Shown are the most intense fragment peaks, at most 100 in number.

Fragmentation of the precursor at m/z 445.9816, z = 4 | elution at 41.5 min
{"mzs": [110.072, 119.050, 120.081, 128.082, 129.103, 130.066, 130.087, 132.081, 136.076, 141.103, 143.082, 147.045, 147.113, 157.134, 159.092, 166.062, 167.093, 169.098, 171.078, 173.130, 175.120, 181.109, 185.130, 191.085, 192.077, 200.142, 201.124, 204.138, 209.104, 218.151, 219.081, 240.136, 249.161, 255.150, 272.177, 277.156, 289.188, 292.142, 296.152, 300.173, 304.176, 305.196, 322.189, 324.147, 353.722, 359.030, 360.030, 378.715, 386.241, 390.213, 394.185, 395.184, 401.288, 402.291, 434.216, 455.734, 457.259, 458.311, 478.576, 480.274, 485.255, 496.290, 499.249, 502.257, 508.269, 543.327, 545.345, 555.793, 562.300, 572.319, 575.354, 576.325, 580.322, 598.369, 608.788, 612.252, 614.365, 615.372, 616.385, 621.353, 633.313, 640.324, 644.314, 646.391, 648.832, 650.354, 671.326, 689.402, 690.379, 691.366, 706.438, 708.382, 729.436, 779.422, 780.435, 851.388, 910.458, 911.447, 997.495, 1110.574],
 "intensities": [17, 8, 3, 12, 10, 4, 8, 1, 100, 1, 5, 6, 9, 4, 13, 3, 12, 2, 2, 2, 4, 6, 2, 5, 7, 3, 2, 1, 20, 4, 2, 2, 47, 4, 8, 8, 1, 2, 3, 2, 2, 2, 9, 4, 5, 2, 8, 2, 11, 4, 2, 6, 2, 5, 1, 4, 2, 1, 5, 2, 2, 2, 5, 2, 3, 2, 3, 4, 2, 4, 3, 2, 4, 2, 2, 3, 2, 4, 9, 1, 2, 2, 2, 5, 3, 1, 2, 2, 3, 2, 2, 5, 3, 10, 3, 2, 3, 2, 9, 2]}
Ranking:
1. YLAHWLSMAQH(+57.02)PAAK (prob. 90%)
Elemental formula: C82H121N23O20S
Calculated monoisotopic mass: 1779.8879 Da
Precursor mass error: +5.3 ppm
Share of listed intensity explained: 70%
Backbone bonds with an ion: 13 of 14
Source protein: Phosphoenolpyruvate carboxykinase, cytosolic [GTP] (PCK1, P35558)
Taxon: Homo sapiens
Observed mass: 1779.897 Da
Residues the ladder does not order: Y1-L2
Assignments: 110.072: H immonium, 129.103: y1-H2O, 130.087: y1-NH3, 136.076: Y immonium, 141.103: int PA-CO, 143.082: int AA, 147.113: y1, 157.134: int LA-CO, 159.092: W immonium, 169.098: int PA, 181.109: int AH-CO, 185.130: int LA, 191.085: int SM-CO, 200.142: y2-H2O, 201.124: y2-NH3, 209.104: int AH, 218.151: y2, 219.081: int SM, 240.136: int PAA, 249.161: a2, 272.177: int WL-CO, 277.156: b2, 289.188: y3, 292.142: int H(+57.02)P, 296.152: int HW-CO, 300.173: int WL, 322.189: int LAH, 324.147: int HW, 386.241: y4, 390.213: y7 2+, 394.185: int AQH(+57.02), 395.184: int AHW, 434.216: int H(+57.02)PAA, 455.734: y8 2+, 457.259: a4, 478.576: y12 3+, 485.255: b4, 499.249: y9 2+, 502.257: y13 3+, 508.269: int LAHW, 555.793: y10 2+, 580.322: y5, 640.324: y11-NH3 2+, 648.832: y11 2+, 671.326: b5, 708.382: y6, 779.422: y7, 910.458: y8, 997.495: y9, 1110.574: y10

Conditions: The specimen is from Homo sapiens. Protease for the digest: trypsin. Setup: Q Exactive, HCD.